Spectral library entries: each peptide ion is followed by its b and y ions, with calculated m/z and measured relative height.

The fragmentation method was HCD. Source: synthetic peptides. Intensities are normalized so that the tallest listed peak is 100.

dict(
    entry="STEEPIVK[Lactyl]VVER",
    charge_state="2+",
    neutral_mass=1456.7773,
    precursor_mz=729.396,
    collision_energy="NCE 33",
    mz_array=[1011.62, 801.48, 702.41, 506.31, 1140.66, 502.30, 175.12, 914.57, 189.09, 1269.70, 403.23, 318.13, 304.16, 447.17, 401.25],
    intensity_array=[100, 26, 22, 21, 13, 11, 10, 10, 10, 8, 6, 6, 5, 4, 2],
    ion=["y8", "y6", "y5", "y8^2+", "y9", "y4", "y1", "y7", "b2", "y10", "y3", "b3", "y2", "b4", "y6^2+"]
)

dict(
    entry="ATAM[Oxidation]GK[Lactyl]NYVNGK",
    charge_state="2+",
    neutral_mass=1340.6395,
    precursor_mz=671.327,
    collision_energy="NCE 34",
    mz_array=[951.49, 318.18, 204.13, 694.35, 417.25, 580.31, 1098.52, 173.09, 549.77, 894.47, 147.11, 1169.56, 244.13, 391.16, 585.28, 648.30],
    intensity_array=[100, 96, 54, 45, 33, 26, 23, 21, 20, 20, 17, 16, 15, 10, 7, 4],
    ion=["y8", "y3", "y2", "y6", "y4", "y5", "y9", "b2", "y9^2+", "y7", "y1", "y10", "b3", "b4", "y10^2+", "b6"]
)

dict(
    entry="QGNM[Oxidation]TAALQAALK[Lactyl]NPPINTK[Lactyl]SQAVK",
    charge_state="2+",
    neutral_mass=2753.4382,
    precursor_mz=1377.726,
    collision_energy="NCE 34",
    mz_array=[1254.71, 1368.75, 947.52, 1157.65, 732.43, 1568.86, 532.31, 833.47, 803.37],
    intensity_array=[100, 20, 15, 15, 10, 9, 9, 6, 5],
    ion=["y11", "y12", "y8", "y10", "y6", "y13", "y5", "y7", "b8"]
)

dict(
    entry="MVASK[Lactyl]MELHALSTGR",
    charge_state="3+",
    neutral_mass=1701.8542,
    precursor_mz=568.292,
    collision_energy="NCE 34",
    mz_array=[741.40, 736.88, 604.34, 1114.57, 983.53, 854.48, 231.12, 533.30, 701.36, 175.12, 420.22, 657.85, 557.79, 371.20, 786.41, 302.15, 333.19, 427.75, 720.34, 1314.68, 232.14, 492.27, 295.15],
    intensity_array=[100, 100, 88, 68, 58, 57, 54, 52, 49, 44, 43, 32, 30, 21, 17, 15, 11, 9, 8, 8, 7, 3, 3],
    ion=["y7", "y13^2+", "y6", "y10", "y9", "y8", "b2", "y5", "y12^2+", "y1", "y4", "y11^2+", "y10^2+", "y7^2+", "y14^2+", "b3", "y3", "y8^2+", "b6", "y11", "y2", "y9^2+", "b5^2+"]
)

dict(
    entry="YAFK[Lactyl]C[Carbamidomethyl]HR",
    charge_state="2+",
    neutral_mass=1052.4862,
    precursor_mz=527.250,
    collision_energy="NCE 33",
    mz_array=[235.11, 175.12, 312.18, 382.18],
    intensity_array=[100, 88, 44, 6],
    ion=["b2", "y1", "y2", "b3"]
)

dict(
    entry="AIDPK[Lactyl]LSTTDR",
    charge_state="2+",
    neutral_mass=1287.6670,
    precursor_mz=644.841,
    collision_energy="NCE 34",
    mz_array=[495.27, 989.53, 692.36, 579.27, 1104.55, 185.13, 175.12, 892.47, 300.16, 492.24, 552.78, 391.19, 446.74, 1114.56, 290.14, 290.15, 597.32, 397.21, 710.41],
    intensity_array=[100, 96, 56, 48, 31, 25, 24, 22, 14, 9, 4, 4, 3, 2, 2, 2, 1, 1, 1],
    ion=["y8^2+", "y8", "y6", "y5", "y9", "b2", "y1", "y7", "b3", "y4", "y9^2+", "y3", "y7^2+", "b10", "y5^2+", "y2", "b5", "b4", "b6"]
)